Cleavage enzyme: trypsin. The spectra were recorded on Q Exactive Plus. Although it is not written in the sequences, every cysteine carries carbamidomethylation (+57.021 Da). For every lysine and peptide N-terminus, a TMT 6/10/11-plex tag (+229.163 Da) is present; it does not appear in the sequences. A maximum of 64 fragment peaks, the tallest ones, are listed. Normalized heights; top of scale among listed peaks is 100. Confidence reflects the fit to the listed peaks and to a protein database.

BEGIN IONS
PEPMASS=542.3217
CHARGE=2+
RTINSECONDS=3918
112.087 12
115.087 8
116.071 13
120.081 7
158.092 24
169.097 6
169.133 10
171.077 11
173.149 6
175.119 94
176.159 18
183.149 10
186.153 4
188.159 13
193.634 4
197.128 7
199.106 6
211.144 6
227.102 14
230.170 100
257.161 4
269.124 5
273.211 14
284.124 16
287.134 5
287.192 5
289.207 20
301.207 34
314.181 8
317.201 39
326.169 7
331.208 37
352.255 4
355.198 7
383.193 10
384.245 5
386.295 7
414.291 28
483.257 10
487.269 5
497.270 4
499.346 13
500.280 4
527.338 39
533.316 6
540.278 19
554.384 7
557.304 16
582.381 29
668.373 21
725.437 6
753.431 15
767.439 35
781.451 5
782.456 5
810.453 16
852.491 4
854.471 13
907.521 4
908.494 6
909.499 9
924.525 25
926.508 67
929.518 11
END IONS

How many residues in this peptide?
8 residues.

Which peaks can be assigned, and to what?
y1 175.119; y3 331.208; y5 557.304; y7 767.439; b1 317.201; b3 527.338; b5 753.431; b6 810.453; y1-NH3 158.092; y2-NH3 257.161; y3-NH3 314.181; y5-NH3 540.278; a1 289.207; a3 499.346; a5 725.437; a6 782.456; precursor-H2O 2+ 533.316; int(PEG) 284.124; int(PEGV) 383.193; imm R-NH3 112.087; intact tag 230.170

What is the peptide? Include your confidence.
{"SPLPEGVR": "95%"}

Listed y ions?
y1, y3, y5 and y7.

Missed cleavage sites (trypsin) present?
No.